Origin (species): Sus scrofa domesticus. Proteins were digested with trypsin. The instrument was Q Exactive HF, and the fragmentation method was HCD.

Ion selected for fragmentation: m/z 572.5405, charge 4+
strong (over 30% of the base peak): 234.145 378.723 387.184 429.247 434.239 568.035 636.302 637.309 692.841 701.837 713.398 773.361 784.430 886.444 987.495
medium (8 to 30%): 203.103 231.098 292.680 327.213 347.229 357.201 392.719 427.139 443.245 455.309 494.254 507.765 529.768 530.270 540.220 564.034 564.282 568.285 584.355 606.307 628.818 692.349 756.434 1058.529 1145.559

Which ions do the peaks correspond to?
y2 (234.145), y3 (347.229), y5 (636.302), y6 (773.361), y6²⁺ (387.184), y7 (886.444), y8 (987.495), y8²⁺ (494.254), y9 (1058.529), y9²⁺ (529.768), y10 (1145.559), y12²⁺ (637.309), y13²⁺ (701.837), b3 (327.213), b4 (455.309), b5 (584.355), b5²⁺ (292.680), b6 (713.398), b6²⁺ (357.201), b7 (784.430), b7²⁺ (392.719), b8²⁺ (443.245), b9²⁺ (507.765), y10-H2O²⁺ (564.282), b8-H2O²⁺ (434.239), b12-H2O²⁺ (606.307), b14-H2O²⁺ (692.349), b14-NH3²⁺ (692.841), a7 (756.434), parent-H2O⁴⁺ (568.035), parent-NH3⁴⁺ (568.285), int TE-CO (203.103), int TE (231.098), int HC[+57.0215]E (427.139), int LHC[+57.0215]E (540.220), y9²⁺ iso1 (530.270)

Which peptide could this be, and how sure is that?
GLRKEEATEGASATLHC[+57.0215]ELSK, confident

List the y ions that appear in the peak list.
y2, y3, y5, y6, y7, y8, y9, y10, y12 and y13.